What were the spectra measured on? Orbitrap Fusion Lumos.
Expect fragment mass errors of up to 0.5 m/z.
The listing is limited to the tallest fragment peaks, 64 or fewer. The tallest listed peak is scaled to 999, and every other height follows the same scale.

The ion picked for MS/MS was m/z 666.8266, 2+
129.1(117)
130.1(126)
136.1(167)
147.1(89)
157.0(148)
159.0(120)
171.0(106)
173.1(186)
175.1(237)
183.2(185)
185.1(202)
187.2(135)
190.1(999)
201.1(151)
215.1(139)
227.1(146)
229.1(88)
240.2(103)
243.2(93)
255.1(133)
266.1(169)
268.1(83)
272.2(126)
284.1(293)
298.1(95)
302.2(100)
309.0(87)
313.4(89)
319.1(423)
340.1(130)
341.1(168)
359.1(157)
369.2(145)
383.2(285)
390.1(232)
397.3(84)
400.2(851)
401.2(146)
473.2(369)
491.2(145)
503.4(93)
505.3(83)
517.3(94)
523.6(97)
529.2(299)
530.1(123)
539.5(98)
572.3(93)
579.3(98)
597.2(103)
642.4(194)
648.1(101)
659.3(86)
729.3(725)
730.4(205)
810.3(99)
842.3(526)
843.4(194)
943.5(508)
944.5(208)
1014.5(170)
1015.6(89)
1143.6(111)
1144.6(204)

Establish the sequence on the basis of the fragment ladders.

Precursor neutral mass is 1331.639 Da (m/z 666.8266, charge state 2+).

y ions read from the C-terminal end; the starting point is water plus a proton (19.018):
y1 175.1: +156.1 = R
y? 400.2: +225.1 = a gap, perhaps K/Q + P
y? 529.2: +129.0 = E
y? 642.4: +113.2 = L/I
y? 729.3: +86.9 = S
y? 842.3: +113.0 = L/I
y? 943.5: +101.2 = T
y? 1014.5: +71.0 = A
y? 1143.6: +129.1 = E
Mass difference, last y ion to MH+: 189.0 = residues not identified by this step

b series read N-terminus first; origin at a proton (1.007):
b? 190.1: +189.1 = residues not identified by this step
b? 319.1: +129.0 = E
b? 390.1: +71.0 = A
b? 491.2: +101.1 = T

That gives [189.1]EATLSLE[225.1]R; these steps do not settle the rest. Read L as L or I.

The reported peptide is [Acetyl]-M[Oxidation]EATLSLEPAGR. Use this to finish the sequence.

The gap of 189.1 is [Acetyl]-M[Oxidation], calculated 189.046.
The gap of 225.1 is PAG, calculated 225.111.
Whole peptide: calculated 1331.639 Da, measured 1331.639.

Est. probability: 0.99
Assignments: 157.0 y1-H2O, 175.1 y1, 190.1 b1, 215.1 y2-NH3, 319.1 b2, 383.2 y4-NH3, 390.1 b3, 400.2 y4, 401.2 y4+i, 473.2 b4-H2O, 491.2 b4, 529.2 y5, 530.1 y5+i, 572.3 y11²⁺, 642.4 y6, 729.3 y7, 730.4 y7+i, 842.3 y8, 843.4 y8+i, 943.5 y9, 944.5 y9+i, 1014.5 y10, 1015.6 y10+i, 1143.6 y11